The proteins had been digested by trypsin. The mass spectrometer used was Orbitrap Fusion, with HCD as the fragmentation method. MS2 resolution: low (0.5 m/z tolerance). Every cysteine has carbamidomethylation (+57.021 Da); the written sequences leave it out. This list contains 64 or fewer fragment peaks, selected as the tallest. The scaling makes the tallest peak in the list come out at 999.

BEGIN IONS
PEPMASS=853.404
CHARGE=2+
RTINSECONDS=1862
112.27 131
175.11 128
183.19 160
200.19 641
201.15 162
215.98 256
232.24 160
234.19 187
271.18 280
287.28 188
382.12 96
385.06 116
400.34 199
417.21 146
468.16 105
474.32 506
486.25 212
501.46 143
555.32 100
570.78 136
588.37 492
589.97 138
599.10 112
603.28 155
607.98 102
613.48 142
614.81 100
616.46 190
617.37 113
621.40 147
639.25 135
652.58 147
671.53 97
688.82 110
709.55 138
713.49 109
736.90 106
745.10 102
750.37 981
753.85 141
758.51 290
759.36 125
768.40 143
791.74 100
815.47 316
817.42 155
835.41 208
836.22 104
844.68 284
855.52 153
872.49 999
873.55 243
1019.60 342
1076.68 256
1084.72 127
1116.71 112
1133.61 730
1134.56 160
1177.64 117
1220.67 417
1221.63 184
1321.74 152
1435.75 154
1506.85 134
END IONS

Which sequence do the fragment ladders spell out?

The precursor ion (m/z 853.404, charge 2+) has a neutral mass of 1704.793 Da.

y series, C-terminal end first, starting from the mass of water plus a proton (19.018):
y1 175.11: +156.09 = R
y2 232.24: +57.13 = G
y4 417.21: +184.97 = possibly A + N, or G + K/Q
y5 474.32: +57.11 = G
y6 588.37: +114.05 = N
y8 758.51: +170.14 = possibly A + V, or G + L/I
y9 815.47: +56.96 = G
y10 872.49: +57.02 = G
y11 1019.60: +147.11 = F
y12 1076.68: +57.08 = G
y13 1133.61: +56.93 = G
y14 1220.67: +87.06 = S
y15 1321.74: +101.07 = T
y16 1435.75: +114.01 = N
y17 1506.85: +71.10 = A
The whole peptide (MH+) lies 198.95 above the last y ion, matching possibly A + K/Q

b ladder from the N-terminus, baseline proton = 1.007:
b2 200.19: +199.18 = possibly A + K/Q
b3 271.18: +70.99 = A
b5 486.25: +215.07 = possibly K/Q + S, or N + T

Combined: [199.18 Da]ANTSGGFGG[170.14 Da]NG[184.97 Da]GR. These steps give only the mass of each gap.

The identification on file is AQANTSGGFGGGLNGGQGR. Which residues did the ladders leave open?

AQ weighs 199.096, for the gap of 199.18.
GL weighs 170.106, for the gap of 170.14.
GQ weighs 185.080, for the gap of 184.97.
Total: 1704.793 Da calculated, 1704.793 Da from the precursor.

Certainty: confident, 99%
Assigned peaks: [(175.11, "y(1)"), (183.19, "b(2)-NH3"), (200.19, "b(2)"), (232.24, "y(2)"), (271.18, "b(3)"), (417.21, "y(4)"), (474.32, "y(5)"), (486.25, "b(5)"), (555.32, "b(6)-H2O"), (588.37, "y(6)"), (613.48, "b(7)-NH3"), (652.58, "y(15)-H2O++"), (745.10, "y(17)-H2O++"), (753.85, "y(17)++"), (758.51, "y(8)"), (759.36, "y(8) isotope"), (815.47, "y(9)"), (817.42, "b(9)-NH3"), (844.68, "precursor-H2O++"), (855.52, "y(10)-NH3"), (872.49, "y(10)"), (873.55, "y(10) isotope"), (1019.60, "y(11)"), (1076.68, "y(12)"), (1133.61, "y(13)"), (1134.56, "y(13) isotope"), (1220.67, "y(14)"), (1221.63, "y(14) isotope"), (1321.74, "y(15)"), (1435.75, "y(16)"), (1506.85, "y(17)")]